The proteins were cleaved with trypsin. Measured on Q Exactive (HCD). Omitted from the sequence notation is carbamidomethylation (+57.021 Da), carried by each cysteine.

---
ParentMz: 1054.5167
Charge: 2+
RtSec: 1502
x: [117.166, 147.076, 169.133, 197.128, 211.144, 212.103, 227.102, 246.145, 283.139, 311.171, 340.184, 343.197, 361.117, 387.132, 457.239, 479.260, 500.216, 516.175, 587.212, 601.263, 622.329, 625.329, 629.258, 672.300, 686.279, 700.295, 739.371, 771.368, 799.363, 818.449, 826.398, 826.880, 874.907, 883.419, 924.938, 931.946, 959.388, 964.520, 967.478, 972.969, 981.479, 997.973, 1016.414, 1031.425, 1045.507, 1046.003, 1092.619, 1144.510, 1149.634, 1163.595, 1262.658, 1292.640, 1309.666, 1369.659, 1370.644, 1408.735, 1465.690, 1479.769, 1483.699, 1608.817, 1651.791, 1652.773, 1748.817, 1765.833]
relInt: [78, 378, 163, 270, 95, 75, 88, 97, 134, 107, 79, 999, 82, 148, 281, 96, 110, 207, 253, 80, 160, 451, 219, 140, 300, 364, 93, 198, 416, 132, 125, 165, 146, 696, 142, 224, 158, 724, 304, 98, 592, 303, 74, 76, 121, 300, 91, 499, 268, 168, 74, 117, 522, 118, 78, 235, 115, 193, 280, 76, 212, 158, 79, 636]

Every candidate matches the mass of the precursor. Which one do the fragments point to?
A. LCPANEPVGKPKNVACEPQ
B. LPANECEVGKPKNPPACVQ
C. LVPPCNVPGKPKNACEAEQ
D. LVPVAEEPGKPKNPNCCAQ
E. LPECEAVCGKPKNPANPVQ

LPECEAVCGKPKNPANPVQ, choice E. Matched b and y ions per candidate: 4 for A, 6 for B, 4 for C, 4 for D and 31 for E.

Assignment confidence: very strong
Labelled peaks:
mz,ion
147.076,y1 +Q
246.145,y2 +V
343.197,y3 +P
457.239,y4 +N
625.329,y6 +PA
739.371,y7 +N
964.520,y9 +PK
1092.619,y10 +K
1149.634,y11 +G
1309.666,y12 +C
1408.735,y13 +V
1479.769,y14 +A
1608.817,y15 +E
997.973,y18^2 +PEC
211.144,b2 +LP
340.184,b3 +E
500.216,b4 +C
629.258,b5 +E
700.295,b6 +A
799.363,b7 +V
959.388,b8 +C
1016.414,b9 +G
1144.510,b10 +K
1369.659,b12 +PK
1483.699,b13 +N
1651.791,b15 +PA
826.398,b15^2
1765.833,b16 +N
883.419,b16^2
931.946,b17^2 +P
981.479,b18^2 +V
1292.640,y12-NH3
1465.690,b13-H2O
1748.817,b16-NH3
874.907,b16-NH3^2
972.969,b18-NH3^2
601.263,a5
672.300,a6
771.368,a7
1045.507,prec-H2O^2
1046.003,prec-NH3^2
169.133,PV-CO internal
197.128,PV internal
212.103,NP internal
227.102,PE internal
283.139,NPA internal
311.171,NPV internal
361.117,CEA internal
387.132,PEC internal
479.260,PANPV internal
516.175,PECE internal
587.212,PECEA internal
622.329,PKNPAN internal
686.279,PECEAV internal